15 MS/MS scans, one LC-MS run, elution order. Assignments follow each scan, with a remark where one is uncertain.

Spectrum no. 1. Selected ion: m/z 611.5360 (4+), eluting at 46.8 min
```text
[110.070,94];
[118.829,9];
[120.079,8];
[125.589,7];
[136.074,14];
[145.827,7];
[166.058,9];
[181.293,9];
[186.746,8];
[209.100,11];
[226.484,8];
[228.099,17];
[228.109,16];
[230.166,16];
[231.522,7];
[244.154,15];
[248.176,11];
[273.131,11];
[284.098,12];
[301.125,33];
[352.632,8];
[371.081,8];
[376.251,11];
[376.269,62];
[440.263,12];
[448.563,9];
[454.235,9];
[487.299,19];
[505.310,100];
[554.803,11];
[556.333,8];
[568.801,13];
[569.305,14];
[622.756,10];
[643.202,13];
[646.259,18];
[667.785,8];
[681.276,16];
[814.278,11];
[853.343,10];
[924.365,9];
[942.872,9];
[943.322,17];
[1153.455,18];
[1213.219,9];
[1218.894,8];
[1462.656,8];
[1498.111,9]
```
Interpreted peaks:
ion	m/z
y(1)	376.27
y(2)	505.31
b(2)	301.13
b(6)	814.28
b(7)	943.32
b(9)	1153.46
b(11)²⁺	681.28
y(2)-H2O	487.30
y(2)-H2O²⁺	244.15
y(8)-NH3²⁺	568.80
a(2)	273.13
internal-HA	209.10
immonium H	110.07
immonium Y	136.07
intact tag	230.17
y(8)-NH3²⁺ M+1	569.31
Peptide: YHHC[Carbamidomethyl]TDEPLHAIYDSVEK[TMT6plex]
Confidence in the match: 90%
Monoisotopic mass: 2442.1477 Da; Precursor mass error: -13.4 ppm; Order not shown by the fragments: Y1-H2, H3-D6, P8-L9, H10-A11, I12-V16

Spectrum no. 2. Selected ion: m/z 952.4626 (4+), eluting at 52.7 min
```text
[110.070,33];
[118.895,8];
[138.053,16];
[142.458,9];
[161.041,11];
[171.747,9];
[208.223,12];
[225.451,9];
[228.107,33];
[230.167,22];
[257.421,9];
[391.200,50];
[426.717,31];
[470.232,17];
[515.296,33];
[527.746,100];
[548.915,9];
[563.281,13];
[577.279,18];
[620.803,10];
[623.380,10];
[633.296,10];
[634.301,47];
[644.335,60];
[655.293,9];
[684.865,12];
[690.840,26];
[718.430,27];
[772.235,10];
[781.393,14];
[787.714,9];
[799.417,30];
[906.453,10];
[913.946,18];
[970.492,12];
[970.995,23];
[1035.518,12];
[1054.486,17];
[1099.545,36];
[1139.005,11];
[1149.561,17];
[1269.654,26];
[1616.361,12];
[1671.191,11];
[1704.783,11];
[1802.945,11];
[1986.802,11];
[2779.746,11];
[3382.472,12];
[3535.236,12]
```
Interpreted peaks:
ion	m/z
y(4)	718.43
y(7)	1099.55
y(9)	1269.65
y(10)²⁺	684.87
y(12)²⁺	799.42
y(14)²⁺	913.95
y(15)²⁺	970.49
y(19)²⁺	1149.56
b(3)	515.30
b(4)	644.34
b(5)	781.39
b(5)²⁺	391.20
b(6)²⁺	426.72
b(7)²⁺	470.23
b(8)	1054.49
b(8)²⁺	527.75
b(9)²⁺	577.28
b(10)²⁺	634.30
b(11)²⁺	690.84
immonium H	110.07
intact tag	230.17
y(15)²⁺ M+1	971.00
Peptide: [TMT6plex]-AVDEHASDVNLETGAELNDQTVGIHEN[Deamidated]GREK[TMT6plex]
Confidence in the match: 95%
Monoisotopic mass: 3805.8760 Da; Precursor mass error: -14.4 ppm; Order not shown by the fragments: A1-D3, T13-E16, N18-D19, Q20-T21, G23-I24, H25-N27, G28-K31

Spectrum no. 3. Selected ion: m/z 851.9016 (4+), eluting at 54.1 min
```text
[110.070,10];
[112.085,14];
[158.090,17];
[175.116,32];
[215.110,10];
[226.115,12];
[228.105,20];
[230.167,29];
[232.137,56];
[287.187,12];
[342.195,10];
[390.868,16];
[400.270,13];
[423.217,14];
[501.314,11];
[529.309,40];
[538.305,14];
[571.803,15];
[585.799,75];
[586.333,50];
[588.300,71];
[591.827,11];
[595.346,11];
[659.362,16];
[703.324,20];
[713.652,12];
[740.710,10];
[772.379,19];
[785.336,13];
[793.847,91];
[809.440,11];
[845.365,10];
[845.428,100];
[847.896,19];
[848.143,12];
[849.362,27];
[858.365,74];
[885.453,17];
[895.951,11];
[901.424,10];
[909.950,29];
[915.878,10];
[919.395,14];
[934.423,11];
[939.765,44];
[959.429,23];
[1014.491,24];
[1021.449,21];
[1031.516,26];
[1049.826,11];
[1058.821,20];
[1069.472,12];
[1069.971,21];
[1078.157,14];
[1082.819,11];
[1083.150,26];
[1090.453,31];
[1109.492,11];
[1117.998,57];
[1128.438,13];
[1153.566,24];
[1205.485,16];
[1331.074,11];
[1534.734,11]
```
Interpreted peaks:
ion	m/z
y(1)	175.12
y(2)	232.14
y(5)	588.30
y(6)	703.32
y(8)	919.40
y(10)	1090.45
y(11)	1205.49
y(14)²⁺	793.85
y(15)²⁺	858.37
y(16)²⁺	915.88
y(19)²⁺	1069.47
y(20)²⁺	1118.00
y(25)³⁺	959.43
b(1)	287.19
b(2)	400.27
b(3)	529.31
b(4)	586.33
b(6)	885.45
b(7)	1014.49
b(8)²⁺	585.80
b(13)²⁺	845.43
b(14)²⁺	909.95
b(18)³⁺	772.38
b(22)³⁺	901.42
b(23)³⁺	939.77
y(1)-NH3	158.09
y(2)-NH3	215.11
y(14)-NH3²⁺	785.34
y(15)-H2O²⁺	849.36
y(20)-NH3²⁺	1109.49
b(8)-NH3	1153.57
a(3)	501.31
internal-PQ	226.12
internal-PPLD	423.22
immonium R-NH3	112.09
intact tag	230.17
y(19)²⁺ M+1	1069.97
Peptide: [TMT6plex]-GLEGPW[Oxidation]ERPPPLDEPQRDGNSEDQVEGR
Confidence in the match: 75%

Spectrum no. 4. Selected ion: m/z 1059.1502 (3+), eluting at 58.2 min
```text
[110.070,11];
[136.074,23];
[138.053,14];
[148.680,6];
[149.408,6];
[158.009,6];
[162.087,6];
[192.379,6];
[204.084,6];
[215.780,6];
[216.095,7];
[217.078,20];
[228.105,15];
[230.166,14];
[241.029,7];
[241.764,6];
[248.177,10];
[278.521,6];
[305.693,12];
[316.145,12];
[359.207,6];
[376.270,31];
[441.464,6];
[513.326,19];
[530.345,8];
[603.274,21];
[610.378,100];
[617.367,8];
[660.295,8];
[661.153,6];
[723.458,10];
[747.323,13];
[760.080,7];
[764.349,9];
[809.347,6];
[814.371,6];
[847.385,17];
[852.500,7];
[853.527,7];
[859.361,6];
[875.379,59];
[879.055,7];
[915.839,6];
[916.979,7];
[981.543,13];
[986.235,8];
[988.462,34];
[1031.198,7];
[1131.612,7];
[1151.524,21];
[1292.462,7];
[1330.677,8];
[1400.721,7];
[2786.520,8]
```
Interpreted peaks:
ion	m/z
y(1)	376.27
y(2)	513.33
y(3)	610.38
y(3)²⁺	305.69
y(4)	723.46
y(5)	852.50
y(6)	981.54
y(10)	1400.72
b(1)	359.21
b(3)	603.27
b(4)	660.30
b(5)	747.32
b(6)	875.38
b(7)	988.46
b(8)	1151.52
a(6)	847.39
internal-SQ	216.10
immonium H	110.07
immonium Y	136.07
intact tag	230.17
Peptide: [TMT6plex]-EEN[Deamidated]GSQLYTTNM[Oxidation]C[Carbamidomethyl]AGQYEELPHK[TMT6plex] with an M+1 precursor
Confidence in the match: 90%
Monoisotopic mass: 3173.4687 Da; Order not shown by the fragments: E2-N3, T9-C13, A14-Y17

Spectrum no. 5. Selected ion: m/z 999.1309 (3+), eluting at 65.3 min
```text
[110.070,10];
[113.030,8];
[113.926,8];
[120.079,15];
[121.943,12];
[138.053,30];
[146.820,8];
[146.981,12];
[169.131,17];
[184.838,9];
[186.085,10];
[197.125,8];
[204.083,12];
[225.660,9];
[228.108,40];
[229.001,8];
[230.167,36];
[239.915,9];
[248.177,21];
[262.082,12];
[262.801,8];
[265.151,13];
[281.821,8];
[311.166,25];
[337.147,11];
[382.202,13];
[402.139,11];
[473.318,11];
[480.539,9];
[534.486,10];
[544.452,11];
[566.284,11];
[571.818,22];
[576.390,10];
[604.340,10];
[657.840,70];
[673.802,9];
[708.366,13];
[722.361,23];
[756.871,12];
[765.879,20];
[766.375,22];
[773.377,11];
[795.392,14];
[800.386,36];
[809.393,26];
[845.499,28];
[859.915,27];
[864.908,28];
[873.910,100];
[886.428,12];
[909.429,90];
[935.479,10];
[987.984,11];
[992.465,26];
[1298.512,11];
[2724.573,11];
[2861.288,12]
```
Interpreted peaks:
ion	m/z
y(2)	265.15
b(3)	845.50
b(6)²⁺	571.82
b(8)²⁺	657.84
b(9)²⁺	722.36
b(10)²⁺	765.88
b(11)²⁺	809.39
b(12)²⁺	873.91
b(13)²⁺	909.43
b(10)-H2O²⁺	756.87
b(11)-H2O²⁺	800.39
b(12)-H2O²⁺	864.91
b(15)-H2O²⁺	992.47
b(23)-NH3	2861.29
internal-PV-CO	169.13
internal-NA	186.09
internal-PV	197.13
internal-M[Oxidation]N	262.08
internal-PVN	311.17
internal-PVNA	382.20
internal-PSPVNA	566.28
immonium F	120.08
intact tag	230.17
b(10)²⁺ M+1	766.38
Peptide: [TMT6plex]-EK[TMT6plex]EPAEGN[Deamidated]ESSEAPSPVNAM[Oxidation]NSFV
Confidence in the match: 85%
Monoisotopic mass: 2994.4170 Da; Precursor mass error: -15.4 ppm; Order not shown by the fragments: E1-E3, P4-E6, G7-N8, P14-S22, F23-V24

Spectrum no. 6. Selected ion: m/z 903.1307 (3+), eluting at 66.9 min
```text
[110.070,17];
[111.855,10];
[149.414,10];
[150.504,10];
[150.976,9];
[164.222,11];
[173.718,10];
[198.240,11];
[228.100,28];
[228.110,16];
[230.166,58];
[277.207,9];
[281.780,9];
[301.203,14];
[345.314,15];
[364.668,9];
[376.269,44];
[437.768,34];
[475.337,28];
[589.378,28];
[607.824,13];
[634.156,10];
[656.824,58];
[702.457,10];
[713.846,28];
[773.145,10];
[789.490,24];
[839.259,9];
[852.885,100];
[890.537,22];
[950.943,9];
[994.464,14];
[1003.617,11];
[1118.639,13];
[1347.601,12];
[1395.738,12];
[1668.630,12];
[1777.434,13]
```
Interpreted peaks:
ion	m/z
y(1)	376.27
y(2)	475.34
y(3)	589.38
y(4)	702.46
y(5)	789.49
y(6)	890.54
y(7)	1003.62
y(8)	1118.64
y(10)	1395.74
b(1)	301.20
b(4)²⁺	437.77
b(7)²⁺	656.82
b(8)²⁺	713.85
b(10)²⁺	852.89
b(12)-H2O²⁺	950.94
b(13)-H2O²⁺	994.46
intact tag	230.17
Peptide: [TMT6plex]-ATK[TMT6plex]DYC[Carbamidomethyl]N[Deamidated]NYDLTSLNVK[TMT6plex]
Confidence in the match: 95%
Monoisotopic mass: 2706.4143 Da; Precursor mass error: -16.3 ppm; Order not shown by the fragments: T2-D4, Y5-N7

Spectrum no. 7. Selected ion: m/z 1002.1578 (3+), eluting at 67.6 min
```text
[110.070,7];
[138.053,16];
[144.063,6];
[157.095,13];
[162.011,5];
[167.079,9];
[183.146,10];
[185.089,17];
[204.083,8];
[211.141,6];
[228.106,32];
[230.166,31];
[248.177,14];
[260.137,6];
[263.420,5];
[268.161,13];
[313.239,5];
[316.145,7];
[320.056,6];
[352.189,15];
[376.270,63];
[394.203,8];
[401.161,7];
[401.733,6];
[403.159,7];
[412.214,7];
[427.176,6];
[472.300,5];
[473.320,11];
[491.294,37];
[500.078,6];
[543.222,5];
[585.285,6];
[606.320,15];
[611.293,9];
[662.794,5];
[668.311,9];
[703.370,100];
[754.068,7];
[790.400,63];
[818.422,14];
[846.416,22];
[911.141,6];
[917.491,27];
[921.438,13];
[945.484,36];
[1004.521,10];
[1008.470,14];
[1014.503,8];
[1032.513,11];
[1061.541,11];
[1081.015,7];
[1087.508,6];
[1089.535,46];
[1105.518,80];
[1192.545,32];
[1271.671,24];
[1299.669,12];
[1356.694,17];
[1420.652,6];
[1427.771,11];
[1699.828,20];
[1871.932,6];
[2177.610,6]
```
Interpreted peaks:
ion	m/z
y(1)	376.27
y(2)	491.29
y(3)	606.32
y(4)	703.37
y(4)²⁺	352.19
y(5)	790.40
y(6)	921.44
y(7)	1008.47
y(8)	1105.52
y(9)	1192.55
y(11)	1420.65
b(8)	846.42
b(9)	945.48
b(10)	1032.51
b(11)	1089.54
b(13)	1299.67
b(14)	1356.69
b(17)	1699.83
y(8)-H2O	1087.51
b(2)-H2O	185.09
b(10)-H2O	1014.50
b(12)-NH3²⁺	585.29
a(8)	818.42
a(9)	917.49
a(10)	1004.52
a(11)	1061.54
a(13)	1271.67
internal-GV	157.10
internal-PL-CO	183.15
internal-PL	211.14
internal-GPL	268.16
internal-DIS	316.15
internal-GVED	401.16
internal-SPSM	403.16
internal-PLGVED	611.29
intact tag	230.17
Peptide: TTGTRETVVSGPLGVEDISPSMSPDDK[TMT6plex]
Confidence in the match: 99%
Monoisotopic mass: 3003.4910 Da; Precursor mass error: -13.1 ppm; Order not shown by the fragments: T1-V8, P12-L13, V15-E16

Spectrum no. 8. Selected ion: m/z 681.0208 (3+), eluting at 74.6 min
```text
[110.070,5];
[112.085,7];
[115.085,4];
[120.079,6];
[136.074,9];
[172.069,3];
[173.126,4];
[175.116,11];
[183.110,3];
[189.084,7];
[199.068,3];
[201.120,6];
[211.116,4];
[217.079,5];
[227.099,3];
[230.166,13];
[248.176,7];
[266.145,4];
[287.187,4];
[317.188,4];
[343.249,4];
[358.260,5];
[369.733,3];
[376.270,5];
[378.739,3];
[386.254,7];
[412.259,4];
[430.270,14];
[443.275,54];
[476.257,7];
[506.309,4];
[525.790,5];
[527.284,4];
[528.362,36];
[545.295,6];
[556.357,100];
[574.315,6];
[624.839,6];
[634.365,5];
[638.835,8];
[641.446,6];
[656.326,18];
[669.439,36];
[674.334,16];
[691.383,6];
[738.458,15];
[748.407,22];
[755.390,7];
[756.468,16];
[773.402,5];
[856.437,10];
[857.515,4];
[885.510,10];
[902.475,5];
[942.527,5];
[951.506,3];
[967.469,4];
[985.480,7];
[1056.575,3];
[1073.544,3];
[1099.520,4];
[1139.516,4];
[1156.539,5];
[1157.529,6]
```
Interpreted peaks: no ion series assigned
Peptide: no peptide assigned

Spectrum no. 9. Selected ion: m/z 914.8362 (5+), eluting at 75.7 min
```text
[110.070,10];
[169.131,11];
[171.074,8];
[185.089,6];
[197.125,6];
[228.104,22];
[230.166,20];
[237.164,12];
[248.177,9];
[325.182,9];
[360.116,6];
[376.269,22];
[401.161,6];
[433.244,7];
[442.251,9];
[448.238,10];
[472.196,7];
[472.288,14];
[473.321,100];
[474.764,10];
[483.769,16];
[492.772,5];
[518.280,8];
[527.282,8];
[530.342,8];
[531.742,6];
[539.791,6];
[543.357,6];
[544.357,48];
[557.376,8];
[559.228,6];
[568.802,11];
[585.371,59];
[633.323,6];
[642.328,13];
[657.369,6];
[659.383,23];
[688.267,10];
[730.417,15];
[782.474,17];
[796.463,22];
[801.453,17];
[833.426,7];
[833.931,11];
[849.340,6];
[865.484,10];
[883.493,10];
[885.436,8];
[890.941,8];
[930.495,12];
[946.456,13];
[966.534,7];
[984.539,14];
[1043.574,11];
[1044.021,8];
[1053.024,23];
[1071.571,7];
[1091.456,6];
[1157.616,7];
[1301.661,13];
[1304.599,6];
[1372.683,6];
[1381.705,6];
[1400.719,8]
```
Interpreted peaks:
ion	m/z
y(1)	376.27
y(2)	473.32
y(2)²⁺	237.16
y(3)	544.36
y(4)	659.38
y(5)	730.42
y(6)	801.45
y(7)	930.50
y(8)	1043.57
y(9)	1157.62
y(11)	1381.71
y(15)²⁺	890.94
y(18)²⁺	1053.02
b(2)	472.29
b(3)	585.37
b(5)	796.46
b(6)	883.49
b(7)	984.54
b(8)	1071.57
b(10)	1301.66
b(11)	1400.72
y(16)-NH3²⁺	946.46
y(18)-H2O²⁺	1044.02
b(6)-H2O	865.48
b(7)-H2O	966.53
a(3)	557.38
internal-PV-CO	169.13
internal-PS	185.09
internal-PV	197.13
internal-LPN	325.18
internal-PSSE	401.16
internal-PSSEA	472.20
internal-PSSEAS	559.23
immonium H	110.07
intact tag	230.17
Peptide: [TMT6plex]-IELPNSTSTEVEM[Oxidation]TPSSEASEPVQNGN[Deamidated]LSHNIEAADAPK[TMT6plex] with an M+1 precursor
Confidence in the match: 75%
Other contenders: [TMT6plex]-IELPNSTSTEVEM[Oxidation]TPSSEASEPVQ[Deamidated]NGNLSHNIEAADAPK[TMT6plex] with an M+1 precursor - 10%; [TMT6plex]-IELPNSTSTEVEM[Oxidation]TPSSEASEPVQ[Deamidated]N[Deamidated]GNLSHNIEAADAPK[TMT6plex] - 5%

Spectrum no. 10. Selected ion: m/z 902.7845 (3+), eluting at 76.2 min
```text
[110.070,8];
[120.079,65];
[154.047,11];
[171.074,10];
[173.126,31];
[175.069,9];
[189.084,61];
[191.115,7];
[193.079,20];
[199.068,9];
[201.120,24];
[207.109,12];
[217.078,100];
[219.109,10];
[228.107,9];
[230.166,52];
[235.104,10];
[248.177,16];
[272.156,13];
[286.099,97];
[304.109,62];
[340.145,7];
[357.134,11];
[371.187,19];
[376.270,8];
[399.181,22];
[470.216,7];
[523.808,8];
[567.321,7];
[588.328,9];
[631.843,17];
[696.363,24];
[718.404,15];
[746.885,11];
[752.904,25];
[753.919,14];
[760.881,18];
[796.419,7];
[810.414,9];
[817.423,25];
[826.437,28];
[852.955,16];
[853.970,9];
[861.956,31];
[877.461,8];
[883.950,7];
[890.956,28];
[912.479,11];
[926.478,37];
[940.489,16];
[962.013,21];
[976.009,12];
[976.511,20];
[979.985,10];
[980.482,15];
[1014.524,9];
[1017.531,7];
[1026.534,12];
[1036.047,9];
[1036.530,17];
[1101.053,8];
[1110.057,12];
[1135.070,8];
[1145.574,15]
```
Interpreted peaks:
ion	m/z
y(2)	193.08
y(3)	340.15
y(13)²⁺	979.99
y(14)²⁺	1036.53
y(15)²⁺	1110.06
y(16)²⁺	1145.57
b(2)	217.08
b(3)	304.11
b(13)²⁺	962.01
y(2)-H2O	175.07
y(15)-H2O²⁺	1101.05
b(2)-H2O	199.07
b(3)-H2O	286.10
b(4)-H2O	399.18
b(5)-H2O	470.22
a(2)	189.08
internal-SI-CO	173.13
internal-AF-CO	191.12
internal-SI	201.12
internal-FS-CO	207.11
internal-AF	219.11
internal-FS	235.10
internal-SIA	272.16
immonium F	120.08
intact tag	230.17
y(13)²⁺ M+1	980.48
Peptide: SESIAFIEESK[TMT6plex]K[TMT6plex]DTDEVFSS
Confidence in the match: 90%
Monoisotopic mass: 2705.3689 Da; Precursor mass error: -13.8 ppm; Order not shown by the fragments: S1-E2, E8-D13, T14-V17

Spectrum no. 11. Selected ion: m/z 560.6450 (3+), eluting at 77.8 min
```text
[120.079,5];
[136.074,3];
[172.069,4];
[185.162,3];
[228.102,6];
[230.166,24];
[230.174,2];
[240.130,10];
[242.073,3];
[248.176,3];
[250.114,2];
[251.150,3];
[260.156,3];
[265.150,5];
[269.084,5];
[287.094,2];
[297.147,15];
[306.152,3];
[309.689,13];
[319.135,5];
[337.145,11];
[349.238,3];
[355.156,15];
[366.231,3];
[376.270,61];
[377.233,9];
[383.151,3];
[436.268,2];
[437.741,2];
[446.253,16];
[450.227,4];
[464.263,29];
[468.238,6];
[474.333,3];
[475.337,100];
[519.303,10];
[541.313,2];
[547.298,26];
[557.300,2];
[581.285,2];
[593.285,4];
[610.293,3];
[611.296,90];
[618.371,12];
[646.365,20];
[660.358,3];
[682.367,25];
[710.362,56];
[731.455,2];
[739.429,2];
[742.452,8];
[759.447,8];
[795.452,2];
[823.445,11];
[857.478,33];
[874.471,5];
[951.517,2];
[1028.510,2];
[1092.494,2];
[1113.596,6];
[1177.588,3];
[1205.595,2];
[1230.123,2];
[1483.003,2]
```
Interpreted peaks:
ion	m/z
y(1)	376.27
y(2)	475.34
y(5)	742.45
y(6)	857.48
b(1)	377.23
b(2)	464.26
b(3)	611.30
b(4)	710.36
b(5)	823.45
b(9)	1205.60
b(2)-H2O	446.25
b(3)-CH4SO	547.30
b(3)-H2O	593.29
b(4)-CH4SO	646.37
b(5)-CH4SO	759.45
b(6)-CH4SO	874.47
b(8)-CH4SO	1028.51
a(1)	349.24
a(2)	436.27
a(4)	682.37
a(5)	795.45
a(9)	1177.59
internal-IDN[Ammonia-loss]G	383.15
immonium F	120.08
intact tag	230.17
Peptide: [TMT6plex]-FSM[Oxidation]VIDN[Ammonia-loss]GIVK[TMT6plex]
Confidence in the match: 70%

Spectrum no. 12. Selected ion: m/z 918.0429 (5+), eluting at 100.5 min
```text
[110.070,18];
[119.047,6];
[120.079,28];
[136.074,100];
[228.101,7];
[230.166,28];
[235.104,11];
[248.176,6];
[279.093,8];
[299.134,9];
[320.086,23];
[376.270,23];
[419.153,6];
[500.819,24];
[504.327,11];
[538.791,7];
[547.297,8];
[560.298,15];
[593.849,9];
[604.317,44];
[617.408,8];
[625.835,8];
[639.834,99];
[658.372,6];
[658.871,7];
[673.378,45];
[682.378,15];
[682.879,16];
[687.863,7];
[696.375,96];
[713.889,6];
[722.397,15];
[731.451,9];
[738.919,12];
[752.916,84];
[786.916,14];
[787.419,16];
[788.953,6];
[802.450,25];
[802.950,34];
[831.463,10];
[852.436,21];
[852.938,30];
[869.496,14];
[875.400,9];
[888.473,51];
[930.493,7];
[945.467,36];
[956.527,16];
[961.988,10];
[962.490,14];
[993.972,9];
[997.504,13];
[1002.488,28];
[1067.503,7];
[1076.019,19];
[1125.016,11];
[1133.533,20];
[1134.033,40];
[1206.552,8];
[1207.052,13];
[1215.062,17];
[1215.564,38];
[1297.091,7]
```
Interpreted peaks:
ion	m/z
y(1)	376.27
y(2)	504.33
y(3)	617.41
y(4)	731.45
y(6)²⁺	500.82
y(8)²⁺	593.85
y(9)²⁺	658.37
y(10)²⁺	722.40
y(11)²⁺	786.92
y(12)²⁺	852.44
y(14)²⁺	945.47
y(15)²⁺	1002.49
y(16)²⁺	1076.02
y(17)²⁺	1133.53
y(18)²⁺	1215.06
b(3)	560.30
b(4)	673.38
b(6)	869.50
b(7)	956.53
b(8)²⁺	547.30
b(9)²⁺	604.32
b(10)²⁺	639.83
b(11)²⁺	696.38
b(12)²⁺	752.92
b(13)²⁺	802.45
b(15)²⁺	888.47
b(16)²⁺	961.99
b(17)²⁺	997.50
y(10)-NH3²⁺	713.89
y(15)-NH3²⁺	993.97
y(16)-NH3²⁺	1067.50
y(17)-NH3²⁺	1125.02
y(18)-NH3²⁺	1206.55
b(11)-NH3²⁺	687.86
internal-AY	235.10
internal-YD	279.09
internal-GDM[Oxidation]	320.09
internal-VGDM[Oxidation]	419.15
immonium H	110.07
immonium F	120.08
immonium Y	136.07
intact tag	230.17
y(9)²⁺ M+1	658.87
y(11)²⁺ M+1	787.42
b(13)²⁺ M+1	802.95
y(12)²⁺ M+1	852.94
b(16)²⁺ M+1	962.49
y(17)²⁺ M+1	1134.03
y(18)-NH3²⁺ M+1	1207.05
y(18)²⁺ M+1	1215.56
Peptide: [TMT6plex]-C[Carbamidomethyl]GLLPVSHNALLVGDM[Oxidation]AYYDFNGEMEQEADRINLQK[TMT6plex] with an M+1 precursor
Confidence in the match: 95%
Monoisotopic mass: 4584.2493 Da; Order not shown by the fragments: C1-L3, P5-V6, G14-D15, G23-E24, A29-D30, R31-I32

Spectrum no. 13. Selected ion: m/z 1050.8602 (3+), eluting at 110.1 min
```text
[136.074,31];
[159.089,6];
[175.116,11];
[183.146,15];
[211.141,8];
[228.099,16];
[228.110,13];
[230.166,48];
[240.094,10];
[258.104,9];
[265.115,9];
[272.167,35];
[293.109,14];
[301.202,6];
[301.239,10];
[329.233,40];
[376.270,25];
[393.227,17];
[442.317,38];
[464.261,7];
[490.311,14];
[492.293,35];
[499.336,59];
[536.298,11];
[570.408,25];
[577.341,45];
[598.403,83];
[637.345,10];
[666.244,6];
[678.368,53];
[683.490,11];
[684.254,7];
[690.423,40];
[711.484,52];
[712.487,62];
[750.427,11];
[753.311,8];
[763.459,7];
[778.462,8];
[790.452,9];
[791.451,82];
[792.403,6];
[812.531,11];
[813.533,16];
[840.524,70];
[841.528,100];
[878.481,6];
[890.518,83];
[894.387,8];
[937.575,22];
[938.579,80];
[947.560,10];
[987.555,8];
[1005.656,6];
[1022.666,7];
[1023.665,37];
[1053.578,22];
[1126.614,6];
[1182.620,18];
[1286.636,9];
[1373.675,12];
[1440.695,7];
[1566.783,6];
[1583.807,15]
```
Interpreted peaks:
ion	m/z
y(1)	376.27
y(2)	490.31
y(3)	577.34
y(4)	690.42
y(8)	1126.61
y(9)	1286.64
y(10)	1373.68
y(12)	1583.81
y(12)²⁺	792.40
b(1)	393.23
b(2)	492.29
b(3)	678.37
b(4)	791.45
b(5)	890.52
b(6)	1053.58
b(7)	1182.62
y(12)-NH3	1566.78
a(4)	763.46
internal-PLSC[Carbamidomethyl]D[Dehydrated]E	684.25
immonium Y	136.07
immonium W	159.09
intact tag	230.17
Peptide: [TMT6plex]-YVWLVYEQEQPLSC[Carbamidomethyl]D[Dehydrated]EPILSNK[TMT6plex]
Confidence in the match: 55%
Other contenders: [TMT6plex]-YVWLVYEQEQPLSC[Carbamidomethyl]DE[Dehydrated]PILSNK[TMT6plex] - 30%
Localization is not certain.

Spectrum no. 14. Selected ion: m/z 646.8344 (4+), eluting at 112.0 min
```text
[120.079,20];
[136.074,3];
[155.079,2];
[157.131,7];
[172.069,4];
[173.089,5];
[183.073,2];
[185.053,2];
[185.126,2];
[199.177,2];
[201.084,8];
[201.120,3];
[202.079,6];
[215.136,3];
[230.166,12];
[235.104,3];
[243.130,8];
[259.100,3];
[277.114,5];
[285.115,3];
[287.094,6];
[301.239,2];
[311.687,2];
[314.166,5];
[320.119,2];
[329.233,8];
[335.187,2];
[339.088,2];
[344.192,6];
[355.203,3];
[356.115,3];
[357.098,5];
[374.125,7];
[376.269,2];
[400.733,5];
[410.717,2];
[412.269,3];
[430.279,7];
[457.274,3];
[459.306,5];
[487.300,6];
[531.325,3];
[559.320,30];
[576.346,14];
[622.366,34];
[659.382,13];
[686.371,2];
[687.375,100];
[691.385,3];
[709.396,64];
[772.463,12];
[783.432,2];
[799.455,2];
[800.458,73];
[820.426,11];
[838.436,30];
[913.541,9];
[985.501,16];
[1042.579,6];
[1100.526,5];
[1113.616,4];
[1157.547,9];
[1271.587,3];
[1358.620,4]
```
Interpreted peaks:
ion	m/z
y(1)	376.27
y(2)	459.31
y(3)	622.37
y(3)²⁺	311.69
y(4)	709.40
y(4)²⁺	355.20
y(5)	838.44
y(6)	985.50
y(7)	1100.53
y(8)	1157.55
y(9)	1271.59
y(10)	1358.62
b(1)	329.23
b(2)	430.28
b(3)	559.32
b(4)	687.38
b(5)	800.46
b(6)	913.54
b(7)	1042.58
b(8)	1113.62
y(4)-H2O	691.39
y(5)-H2O	820.43
y(5)-H2O²⁺	410.72
b(2)-H2O	412.27
b(5)-NH3	783.43
a(1)	301.24
a(3)	531.33
a(4)	659.38
a(5)	772.46
internal-AI-CO	157.13
internal-NG	172.07
internal-EA-CO	173.09
internal-EA-H2O	183.07
internal-AI	185.13
internal-EA	201.08
internal-IS	201.12
internal-SN	202.08
internal-IE-CO	215.14
internal-IE	243.13
internal-SNG	259.10
internal-FE	277.11
internal-NGD	287.09
internal-IEA	314.17
internal-GDF	320.12
internal-SNGD	374.13
immonium F	120.08
immonium Y	136.07
intact tag	230.17
Peptide: [TMT6plex]-VTEQLIEAISNGDFESYT[Dehydrated]K[TMT6plex]
Confidence in the match: 90%
Monoisotopic mass: 2583.3474 Da; Precursor mass error: -15.0 ppm; Order not shown by the fragments: none

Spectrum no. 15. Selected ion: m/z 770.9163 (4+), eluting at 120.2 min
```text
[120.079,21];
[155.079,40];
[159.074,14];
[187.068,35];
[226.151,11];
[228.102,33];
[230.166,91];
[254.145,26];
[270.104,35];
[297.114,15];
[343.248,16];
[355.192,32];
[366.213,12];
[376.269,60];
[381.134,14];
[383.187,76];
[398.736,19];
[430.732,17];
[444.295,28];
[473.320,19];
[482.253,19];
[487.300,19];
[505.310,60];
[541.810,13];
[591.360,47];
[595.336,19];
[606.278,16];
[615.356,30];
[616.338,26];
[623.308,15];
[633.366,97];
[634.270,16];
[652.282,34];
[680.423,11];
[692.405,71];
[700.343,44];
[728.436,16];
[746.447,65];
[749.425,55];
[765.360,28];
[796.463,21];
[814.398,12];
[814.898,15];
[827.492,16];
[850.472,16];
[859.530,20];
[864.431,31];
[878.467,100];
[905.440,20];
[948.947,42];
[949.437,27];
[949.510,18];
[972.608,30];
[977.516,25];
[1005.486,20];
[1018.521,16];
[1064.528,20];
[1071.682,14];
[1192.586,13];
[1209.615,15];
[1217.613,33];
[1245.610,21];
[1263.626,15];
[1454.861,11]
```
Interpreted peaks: no ion series assigned
Peptide: unknown

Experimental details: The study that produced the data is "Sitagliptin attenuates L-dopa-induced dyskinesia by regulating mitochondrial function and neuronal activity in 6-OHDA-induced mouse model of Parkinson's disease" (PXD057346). Taxon: Mus musculus. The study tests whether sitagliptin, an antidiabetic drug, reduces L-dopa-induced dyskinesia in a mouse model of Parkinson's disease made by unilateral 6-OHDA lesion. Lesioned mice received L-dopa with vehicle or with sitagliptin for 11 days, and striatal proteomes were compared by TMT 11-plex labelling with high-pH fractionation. Recorded for this sample: run type: fraction series; material: striatum; mixed conditions: vehicle + L-dopa and sitagliptin + L-dopa; fraction: fraction 03. Proteolytic enzyme: trypsin. Instrument used: Orbitrap Exploris 240. Fragmentation used: HCD.